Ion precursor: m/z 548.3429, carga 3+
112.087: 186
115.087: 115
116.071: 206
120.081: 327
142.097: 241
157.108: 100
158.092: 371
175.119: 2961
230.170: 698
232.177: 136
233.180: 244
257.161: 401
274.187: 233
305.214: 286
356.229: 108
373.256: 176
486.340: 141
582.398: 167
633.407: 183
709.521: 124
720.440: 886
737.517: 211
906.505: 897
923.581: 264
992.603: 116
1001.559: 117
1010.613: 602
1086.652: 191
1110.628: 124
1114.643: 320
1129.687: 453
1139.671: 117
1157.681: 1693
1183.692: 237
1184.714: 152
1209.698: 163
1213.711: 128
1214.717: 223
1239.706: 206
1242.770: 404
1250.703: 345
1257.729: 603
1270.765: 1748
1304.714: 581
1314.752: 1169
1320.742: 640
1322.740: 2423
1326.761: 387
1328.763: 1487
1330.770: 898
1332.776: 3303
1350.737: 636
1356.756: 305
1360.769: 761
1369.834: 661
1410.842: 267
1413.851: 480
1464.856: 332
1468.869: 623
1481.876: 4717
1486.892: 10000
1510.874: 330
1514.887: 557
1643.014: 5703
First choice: (+304.21)-K(+304.21)GESFLVVR
Conf.: 99%
Precursor error: +0.3 ppm
Explained intensity: 36%
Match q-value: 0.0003
Source protein: Titin (TTN, A0A9F5I8Y1)
Residues: 14057-14065
Species: Python bivittatus
Neutral mass: 1642.007 Da
Fragment matches:
y1 175.119
y2 274.187
y3 373.256
y4 486.340
y5 633.407
y6 720.440
y8 906.505
b1 737.517
b3 923.581
b4 1010.613
b5 1157.681
b6 1270.765
b7 1369.834
y1-18 157.108
y1-17 158.092
y2-17 257.161
y3-17 356.229
b4-18 992.603
b5-18 1139.671
a1 709.521
a5 1129.687
a6 1242.770
parent 1643.014
Imm-R-17 112.087
Imm-F 120.081
tag ion 305.214

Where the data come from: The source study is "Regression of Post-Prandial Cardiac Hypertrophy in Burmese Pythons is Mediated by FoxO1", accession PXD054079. Source species: Python bivittatus. Experimental condition: material: heart ventricle tissue; mixed: pooled feeding timepoints (TMT multiplex). Enzyme: trypsin. Spectra were acquired on Q Exactive HF-X. These are deconvoluted peaks, so an ion of higher charge, the precursor included, can appear at its 1+ m/z.